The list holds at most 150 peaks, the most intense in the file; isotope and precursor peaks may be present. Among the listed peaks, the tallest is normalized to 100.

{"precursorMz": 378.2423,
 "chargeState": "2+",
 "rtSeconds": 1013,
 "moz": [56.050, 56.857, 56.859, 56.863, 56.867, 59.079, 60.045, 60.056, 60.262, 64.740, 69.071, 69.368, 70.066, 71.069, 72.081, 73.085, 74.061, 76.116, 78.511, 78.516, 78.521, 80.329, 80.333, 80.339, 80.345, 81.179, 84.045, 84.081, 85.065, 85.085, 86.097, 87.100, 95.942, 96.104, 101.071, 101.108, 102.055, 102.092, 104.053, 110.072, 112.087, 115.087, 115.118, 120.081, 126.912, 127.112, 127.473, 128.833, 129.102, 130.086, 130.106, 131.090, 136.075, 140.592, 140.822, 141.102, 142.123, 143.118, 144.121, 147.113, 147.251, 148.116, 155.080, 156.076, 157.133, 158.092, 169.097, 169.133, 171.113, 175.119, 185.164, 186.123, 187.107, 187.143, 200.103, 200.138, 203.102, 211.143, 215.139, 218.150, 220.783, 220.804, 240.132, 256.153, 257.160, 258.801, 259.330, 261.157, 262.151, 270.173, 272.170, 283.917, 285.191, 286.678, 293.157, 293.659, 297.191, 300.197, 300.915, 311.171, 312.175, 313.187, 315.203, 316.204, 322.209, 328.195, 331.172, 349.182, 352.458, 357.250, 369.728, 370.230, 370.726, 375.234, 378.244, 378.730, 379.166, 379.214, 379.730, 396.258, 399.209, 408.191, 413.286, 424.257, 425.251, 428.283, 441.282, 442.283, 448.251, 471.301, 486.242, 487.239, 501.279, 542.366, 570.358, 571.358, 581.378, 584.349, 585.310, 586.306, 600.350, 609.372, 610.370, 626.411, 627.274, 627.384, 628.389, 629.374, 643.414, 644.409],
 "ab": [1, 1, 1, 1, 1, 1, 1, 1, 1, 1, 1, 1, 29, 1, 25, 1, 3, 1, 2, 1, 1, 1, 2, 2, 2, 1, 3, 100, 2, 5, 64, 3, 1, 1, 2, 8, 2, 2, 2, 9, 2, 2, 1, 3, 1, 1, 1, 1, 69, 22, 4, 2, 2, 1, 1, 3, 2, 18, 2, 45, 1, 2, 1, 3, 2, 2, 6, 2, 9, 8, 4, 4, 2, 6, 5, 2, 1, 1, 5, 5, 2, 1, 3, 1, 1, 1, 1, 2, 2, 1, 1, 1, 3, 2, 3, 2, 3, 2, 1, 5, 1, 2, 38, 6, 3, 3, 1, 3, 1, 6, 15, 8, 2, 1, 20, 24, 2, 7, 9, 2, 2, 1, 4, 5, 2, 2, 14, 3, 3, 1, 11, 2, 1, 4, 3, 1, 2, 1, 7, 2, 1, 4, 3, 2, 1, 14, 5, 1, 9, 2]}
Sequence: KGAAIPAK, 99%
Chemical formula: C34H62N10O9 | Theoretical neutral mass: 754.4701 Da | Error: -0.1 ppm | Backbone bonds with an ion: 7 of 7 | Source protein: Nucleolin (NCL, P19338) | Neutral mass: 754.470 Da | Residues the ladder does not order: none
What each peak is: 147.113 -> y_1+ | 218.150 -> y_2+ | 315.203 -> y_3+ | 428.283 -> y_4+ | 570.358 -> y_6+ | 627.384 -> y_7+ | 186.123 -> b_2+ | 257.160 -> b_3+ | 328.195 -> b_4+ | 441.282 -> b_5+ | 609.372 -> b_7+ | 129.102 -> y_1-H2O+ | 130.086 -> y_1-NH3+ | 200.138 -> y_2-H2O+ | 297.191 -> y_3-H2O+ | 169.097 -> b_2-NH3+ | 240.132 -> b_3-NH3+ | 311.171 -> b_4-NH3+ | 424.257 -> b_5-NH3+ | 261.157 -> b_6-NH3++ | 101.108 -> a_1+ | 413.286 -> a_5+ | 581.378 -> a_7+ | 369.728 -> precursor-NH3++ | 378.244 -> precursor++ | 200.103 -> int. GAA | 211.143 -> int. IP | 313.187 -> int. GAAI | 70.066 -> immonium P | 84.081 -> immonium K-NH3 | 86.097 -> immonium L/I | 71.069 -> immonium P iso1 | 85.085 -> immonium K-NH3 iso1 | 87.100 -> immonium L/I iso1 | 130.106 -> y_1-H2O+ iso1 | 131.090 -> y_1-NH3+ iso1 | 148.116 -> y_1+ iso1 | 312.175 -> b_4-NH3+ iso1 | 316.204 -> y_3+ iso1 | 370.230 -> precursor-NH3++ iso1 | 442.283 -> b_5+ iso1 | 571.358 -> y_6+ iso1 | 610.370 -> b_7+ iso1 | 628.389 -> y_7+ iso1

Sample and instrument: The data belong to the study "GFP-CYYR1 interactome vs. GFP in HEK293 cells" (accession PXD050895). The origin of the sample is Homo sapiens. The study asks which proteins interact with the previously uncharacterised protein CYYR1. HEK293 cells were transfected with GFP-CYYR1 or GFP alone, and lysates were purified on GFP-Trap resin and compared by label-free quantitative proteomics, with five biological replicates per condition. Sample details: strain: HEK293; material: cell lysate; extract: GFP-Trap affinity pull-down. Digestion of the proteins employed trypsin. MS/MS on Q Exactive HF-X, fragmentation by HCD.